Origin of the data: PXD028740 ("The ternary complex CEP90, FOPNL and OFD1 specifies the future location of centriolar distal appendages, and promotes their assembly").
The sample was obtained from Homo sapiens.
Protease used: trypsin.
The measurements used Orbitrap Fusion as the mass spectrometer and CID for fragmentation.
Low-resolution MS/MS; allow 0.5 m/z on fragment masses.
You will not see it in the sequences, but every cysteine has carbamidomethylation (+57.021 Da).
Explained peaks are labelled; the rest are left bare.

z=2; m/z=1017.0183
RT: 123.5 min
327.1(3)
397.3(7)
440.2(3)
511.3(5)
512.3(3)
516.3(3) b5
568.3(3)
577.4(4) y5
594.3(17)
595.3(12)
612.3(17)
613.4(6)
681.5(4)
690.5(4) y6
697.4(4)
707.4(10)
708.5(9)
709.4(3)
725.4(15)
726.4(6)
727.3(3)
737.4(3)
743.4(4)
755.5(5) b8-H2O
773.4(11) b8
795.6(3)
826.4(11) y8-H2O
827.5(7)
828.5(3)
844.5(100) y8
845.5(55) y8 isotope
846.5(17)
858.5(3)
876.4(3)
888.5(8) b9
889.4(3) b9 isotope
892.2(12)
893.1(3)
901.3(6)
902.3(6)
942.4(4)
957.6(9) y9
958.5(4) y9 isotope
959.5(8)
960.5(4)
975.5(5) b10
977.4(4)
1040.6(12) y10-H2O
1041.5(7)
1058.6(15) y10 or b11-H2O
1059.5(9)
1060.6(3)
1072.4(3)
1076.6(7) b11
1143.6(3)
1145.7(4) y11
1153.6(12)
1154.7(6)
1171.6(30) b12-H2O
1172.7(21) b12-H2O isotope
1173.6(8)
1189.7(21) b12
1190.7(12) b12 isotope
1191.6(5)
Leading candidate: VLTDSGSLDSTIPGIENTIT
Estimated probability: 0.90
Calculated monoisotopic mass: 2032.0212 Da; Intensity explained: 55%; Backbone bonds with an ion: 8 of 19; Protein's organism: Homo sapiens; Termini: one end was not made by the enzyme; Order not shown by the fragments: V1-S5, G6-L8, P13-G14, E16-T20